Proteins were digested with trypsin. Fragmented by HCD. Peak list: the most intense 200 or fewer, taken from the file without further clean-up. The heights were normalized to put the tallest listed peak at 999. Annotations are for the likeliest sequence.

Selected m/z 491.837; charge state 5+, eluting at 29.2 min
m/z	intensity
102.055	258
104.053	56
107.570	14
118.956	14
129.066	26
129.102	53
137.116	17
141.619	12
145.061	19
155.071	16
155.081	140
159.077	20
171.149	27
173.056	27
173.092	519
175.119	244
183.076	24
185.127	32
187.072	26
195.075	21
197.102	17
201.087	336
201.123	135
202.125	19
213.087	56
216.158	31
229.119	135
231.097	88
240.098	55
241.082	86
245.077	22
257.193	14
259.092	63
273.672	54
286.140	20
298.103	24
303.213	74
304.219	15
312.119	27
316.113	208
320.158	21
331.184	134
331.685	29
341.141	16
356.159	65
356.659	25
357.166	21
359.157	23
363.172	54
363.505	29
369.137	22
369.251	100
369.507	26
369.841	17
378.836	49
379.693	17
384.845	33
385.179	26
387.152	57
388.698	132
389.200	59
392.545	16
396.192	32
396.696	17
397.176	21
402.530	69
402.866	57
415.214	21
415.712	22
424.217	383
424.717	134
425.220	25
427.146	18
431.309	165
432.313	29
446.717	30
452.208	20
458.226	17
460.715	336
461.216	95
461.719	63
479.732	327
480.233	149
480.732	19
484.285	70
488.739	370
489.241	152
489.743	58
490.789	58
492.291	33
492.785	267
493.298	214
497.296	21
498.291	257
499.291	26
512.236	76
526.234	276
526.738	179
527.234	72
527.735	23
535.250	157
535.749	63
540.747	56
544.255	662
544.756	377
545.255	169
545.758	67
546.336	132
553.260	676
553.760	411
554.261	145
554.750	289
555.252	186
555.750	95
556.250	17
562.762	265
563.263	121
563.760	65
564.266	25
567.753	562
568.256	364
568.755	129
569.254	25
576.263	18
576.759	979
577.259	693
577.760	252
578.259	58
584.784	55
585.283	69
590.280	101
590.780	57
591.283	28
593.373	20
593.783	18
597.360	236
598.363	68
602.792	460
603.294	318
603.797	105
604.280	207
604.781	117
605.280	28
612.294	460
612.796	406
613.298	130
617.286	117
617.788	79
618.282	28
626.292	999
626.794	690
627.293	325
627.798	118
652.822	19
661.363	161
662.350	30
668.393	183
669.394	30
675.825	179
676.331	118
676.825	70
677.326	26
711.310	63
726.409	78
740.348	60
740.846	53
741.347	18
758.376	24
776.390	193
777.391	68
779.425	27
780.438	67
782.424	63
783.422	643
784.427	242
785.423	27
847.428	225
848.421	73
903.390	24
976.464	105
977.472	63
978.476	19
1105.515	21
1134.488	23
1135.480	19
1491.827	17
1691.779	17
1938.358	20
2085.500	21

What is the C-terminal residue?
It is arginine (R).

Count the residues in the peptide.
20 amino acid residues.

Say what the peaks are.
* 626.29 = b10^2
* 576.76 = b9^2
* 577.26 = b9^2 isotope
* 626.79 = b10^2 isotope
* 553.26 = y9^2
* 544.26 = y9-18^2
* 567.75 = b9-18^2
* 173.09 = int(EA-28)
* 602.79 = y10^2
* 553.76 = y9^2 isotope
* 424.22 = y7^2
* 544.76 = y9-18^2 isotope
* 488.74 = y8^2
* 568.26 = b9-18^2 isotope
* 201.09 = int(EA)
* 460.72 = b7^2
* 479.73 = y8-18^2
* 627.29 = b10^2 2nd isotope
* 603.29 = y10^2 isotope
* 526.23 = b8^2
* 102.06 = E immonium
* 577.76 = b9^2 2nd isotope
* 175.12 = y1
* 847.43 = y7
* 316.11 = int(EAD)
* 776.39 = y6
* 526.74 = b8^2 isotope
* 675.83 = b11^2
* 545.26 = y9-18^2 2nd isotope
* 431.31 = y3
* 661.36 = y5
* 489.24 = y8^2 isotope
* 480.23 = y8-18^2 isotope
* 554.26 = y9^2 2nd isotope
* 229.12 = int(VE)
* 201.12 = int(TV)
* 331.18 = y5^2
* 424.72 = y7^2 isotope
* 388.70 = y6^2
* 546.34 = y4
* 568.76 = b9-18^2 2nd isotope
* 676.33 = b11^2 isotope
* 627.80 = b10^2 3rd isotope
* 617.29 = b10-18^2
* 976.46 = y8
* 603.80 = y10^2 2nd isotope
* 461.22 = b7^2 isotope
* 231.10 = int(EE-28)
* 241.08 = int(EE-18)
* 617.79 = b10-18^2 isotope
* 303.21 = y2
* 777.39 = y6 isotope
* 545.76 = y9-18^2 3rd isotope
* 977.47 = y8 isotope
* 259.09 = int(EE)
* 461.72 = b7^2 2nd isotope
* 740.35 = b12^2
* 389.20 = y6^2 isotope
* 489.74 = y8^2 2nd isotope
* 578.26 = int(YREE)
* 104.05 = M immonium
* 273.67 = y4^2
* 740.85 = b12^2 isotope
* 384.85 = b9^3
* 396.19 = b6^2
* 216.16 = y3^2
* 331.69 = y5^2 isotope
* 432.31 = y3 isotope
* 385.18 = b9^3 isotope
* 187.07 = int(AD)
* 425.22 = y7^2 2nd isotope
* 569.25 = b9-18^2 3rd isotope
* 903.39 = b7-17
* 758.38 = y6-18
* 183.08 = int(EA-18)
* 298.10 = int(EAD-18)
* 359.16 = int(DDK)
* 415.71 = y7-18^2 isotope
* 415.21 = y7-18^2
* 1105.52 = y9
* 159.08 = int(AD-28)
* 978.48 = y8 2nd isotope
* 480.73 = y8-18^2 2nd isotope
* 202.13 = int(TV) isotope
* 741.35 = b12^2 2nd isotope
* 593.78 = y10-18^2
* 396.70 = b6^2 isotope
* 379.69 = y6-18^2
* 197.10 = b2-17
* 304.22 = y2 isotope
* 107.57 = b2^2

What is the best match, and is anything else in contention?
GRYREEEMTVVEEADDDKKR
Estimated confidence: almost certain, 99%
Alternatives: nothing close

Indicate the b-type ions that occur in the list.
b2, b6, b7, b8, b9, b10, b11 and b12.

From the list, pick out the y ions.
y1, y2, y3, y4, y5, y6, y7, y8, y9 and y10.